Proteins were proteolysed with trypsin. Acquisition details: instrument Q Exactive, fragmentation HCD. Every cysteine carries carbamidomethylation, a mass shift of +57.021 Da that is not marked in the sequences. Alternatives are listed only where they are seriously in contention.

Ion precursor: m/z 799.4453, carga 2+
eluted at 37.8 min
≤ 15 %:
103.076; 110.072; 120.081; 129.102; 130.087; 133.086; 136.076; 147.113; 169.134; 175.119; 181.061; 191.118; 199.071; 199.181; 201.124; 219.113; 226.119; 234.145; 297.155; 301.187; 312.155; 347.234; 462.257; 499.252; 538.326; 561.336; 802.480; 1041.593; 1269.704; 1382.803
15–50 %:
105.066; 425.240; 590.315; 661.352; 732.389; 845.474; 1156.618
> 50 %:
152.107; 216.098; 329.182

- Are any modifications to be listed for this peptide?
  Yes, this peptide has crotonylation on K6.

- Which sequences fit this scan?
  SQLIDK[Crotonyl]IAAGADISK (confidence 99%)

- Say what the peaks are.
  {"129.102": "y1-H2O", "130.087": "y1-NH3", "147.113": "y1", "199.071": "b2-NH3", "201.124": "internal-IS", "216.098": "b2", "234.145": "y2", "301.187": "a3", "312.155": "b3-NH3", "329.182": "b3", "425.240": "b4-NH3", "462.257": "y4", "538.326": "internal-LIDK[Crotonyl]", "590.315": "y6", "661.352": "y7", "732.389": "y8", "845.474": "y9", "1041.593": "y10", "1156.618": "y11", "1269.704": "y12"}

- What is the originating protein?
  DNA-binding protein HU-beta (hupB, P0ACF6), residues 4 to 18.